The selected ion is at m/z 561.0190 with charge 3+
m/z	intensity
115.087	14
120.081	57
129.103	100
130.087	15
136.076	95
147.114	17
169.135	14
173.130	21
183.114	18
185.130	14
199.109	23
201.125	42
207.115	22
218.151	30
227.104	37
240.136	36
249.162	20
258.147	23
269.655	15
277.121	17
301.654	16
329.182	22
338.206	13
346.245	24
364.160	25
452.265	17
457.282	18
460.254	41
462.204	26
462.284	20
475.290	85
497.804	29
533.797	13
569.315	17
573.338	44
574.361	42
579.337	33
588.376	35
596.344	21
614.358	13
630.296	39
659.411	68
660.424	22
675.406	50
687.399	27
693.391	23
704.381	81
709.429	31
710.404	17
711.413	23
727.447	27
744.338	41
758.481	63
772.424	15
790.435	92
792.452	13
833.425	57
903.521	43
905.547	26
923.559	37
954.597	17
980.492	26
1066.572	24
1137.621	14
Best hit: EVGTKVIPVVASVALAK (high)
Cleavages seen: 8 of 16
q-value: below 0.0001
Protein match: Probable nitronate monooxygenase (DEACI_0862, A0A8S0W9N1)
Protein positions: 117-133
Observed mass: 1680.035 Da
Stretches of unproven order: E1-K5, P8-V9, S12-L15
Assigned peaks:
mz,ion
129.103,y1-H2O
130.087,y1-NH3
147.114,y1
201.125,a2
218.151,y2
258.147,b5 2+
329.182,internal-ASVA
462.284,b9 2+
588.376,y6
596.344,b6-H2O
614.358,b6
659.411,y7
709.429,b7-H2O
710.404,b7-NH3
727.447,b7
758.481,y8
905.547,b9-H2O
923.559,b9
954.597,y10
Further peaks fit a co-eluting peptide: AAFEMIGEVR/2 at m/z 561.79, with y4 460.254, y5 573.338, y6 704.381, y7 833.425, y8 980.492

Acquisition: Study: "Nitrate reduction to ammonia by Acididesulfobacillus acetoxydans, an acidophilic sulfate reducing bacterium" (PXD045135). The sample analysed here came from Acididesulfobacillus acetoxydans. Conditions of this sample: strain: DSM 29876; material: cells; medium: anoxic basal medium with glycerol and yeast extract; time: mid-exponential phase; treatment: sulfate as electron acceptor (20 mM sulfate). Enzyme: trypsin. Fragmentation by HCD; spectra measured on Orbitrap Exploris 480.